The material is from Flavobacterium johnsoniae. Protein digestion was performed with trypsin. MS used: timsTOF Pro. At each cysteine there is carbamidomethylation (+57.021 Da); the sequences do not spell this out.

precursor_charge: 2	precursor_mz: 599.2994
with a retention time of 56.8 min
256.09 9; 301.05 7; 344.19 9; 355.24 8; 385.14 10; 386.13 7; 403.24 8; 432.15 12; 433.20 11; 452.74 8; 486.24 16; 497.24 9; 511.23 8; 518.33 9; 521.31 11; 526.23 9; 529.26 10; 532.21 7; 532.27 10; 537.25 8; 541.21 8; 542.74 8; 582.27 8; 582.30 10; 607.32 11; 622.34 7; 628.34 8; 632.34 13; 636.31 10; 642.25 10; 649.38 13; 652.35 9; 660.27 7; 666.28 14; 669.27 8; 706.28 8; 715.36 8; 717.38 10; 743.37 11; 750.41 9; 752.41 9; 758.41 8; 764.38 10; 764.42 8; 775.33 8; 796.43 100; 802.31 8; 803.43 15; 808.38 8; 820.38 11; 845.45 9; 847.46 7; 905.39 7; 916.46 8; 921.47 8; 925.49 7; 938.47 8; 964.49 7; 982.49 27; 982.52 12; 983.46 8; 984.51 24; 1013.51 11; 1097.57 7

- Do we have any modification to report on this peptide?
  No, none to report.

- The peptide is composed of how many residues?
  Peptide length = 10 residues.

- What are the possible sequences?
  {"TNGEFQFNLK": "firm"}

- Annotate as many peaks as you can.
  256.09 (b3-NH3), 385.14 (b4-NH3), 521.31 (y4), 532.21 (b5-NH3), 537.25 (internal FQFN), 632.34 (y5-NH3), 649.38 (y5), 660.27 (b6-NH3), 796.43 (y6), 925.49 (y7), 964.49 (y8-H2O), 982.49 (y8)

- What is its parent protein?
  DUF1508 domain-containing protein (SAMN05444388_11277, A0A1M5TXF6), residues 10 to 19; the same sequence is also encoded elsewhere (other genes: 1).

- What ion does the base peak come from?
  m/z 796.43 is y6: the last 6 residues (FQFNLK), charge 1+.

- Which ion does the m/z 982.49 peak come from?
  The peak at m/z 982.49 is y8: the last 8 residues (GEFQFNLK), charge 1+.